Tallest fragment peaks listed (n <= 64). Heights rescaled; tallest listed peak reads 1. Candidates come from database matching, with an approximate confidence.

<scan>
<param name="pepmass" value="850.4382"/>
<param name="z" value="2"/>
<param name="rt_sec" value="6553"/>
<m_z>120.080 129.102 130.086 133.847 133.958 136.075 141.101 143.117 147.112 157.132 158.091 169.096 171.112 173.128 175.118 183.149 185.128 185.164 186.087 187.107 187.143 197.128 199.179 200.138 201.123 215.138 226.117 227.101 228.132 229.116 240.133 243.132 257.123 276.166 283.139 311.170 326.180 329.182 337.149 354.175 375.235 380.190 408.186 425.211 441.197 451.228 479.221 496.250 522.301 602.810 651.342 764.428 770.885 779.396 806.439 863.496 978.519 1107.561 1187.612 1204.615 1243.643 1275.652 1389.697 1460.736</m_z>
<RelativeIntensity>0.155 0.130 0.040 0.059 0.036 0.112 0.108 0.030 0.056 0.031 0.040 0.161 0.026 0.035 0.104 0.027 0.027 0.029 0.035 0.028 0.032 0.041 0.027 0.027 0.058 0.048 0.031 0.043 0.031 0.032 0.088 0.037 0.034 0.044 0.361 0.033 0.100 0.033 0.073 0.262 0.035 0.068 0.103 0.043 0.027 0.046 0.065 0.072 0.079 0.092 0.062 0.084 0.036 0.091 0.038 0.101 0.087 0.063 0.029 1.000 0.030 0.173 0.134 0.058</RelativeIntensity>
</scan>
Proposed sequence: AAPANAPEDVIEFVTR - confident
Backbone bonds with an ion: 14 of 15
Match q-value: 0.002
Precursor neutral mass: 1698.862 Da
Peptide ends: one end was not made by the enzyme
Residues the ladder does not order: none
Marked peaks:
1204.615: y(10)
283.139: int PAN
354.175: int APAN
1275.652: y(11)
169.096: int AP
120.080: imm F
1389.697: y(12)
141.101: int AP-CO
175.118: y(1)
408.186: b(5)-NH3
863.496: y(7)
602.810: y(10)^2
779.396: y(14)^2
240.133: b(3)
978.519: y(8)
764.428: y(6)
522.301: y(4)
496.250: b(6)
479.221: b(6)-NH3
1107.561: y(9)
651.342: y(5)
201.123: int VT
1460.736: y(13)
215.138: int IE-CO
451.228: int PANAP
276.166: y(2)
227.101: int PE
425.211: b(5)
158.091: y(1)-NH3
243.132: int IE
770.885: y(14)-NH3^2
173.128: int VT-CO
186.087: int AN
375.235: y(3)
257.123: int ANA
311.170: b(4)
441.197: int PEDV

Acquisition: The enzyme used for digestion was trypsin. For these measurements the instrument was Q Exactive Plus and fragmentation was done by HCD.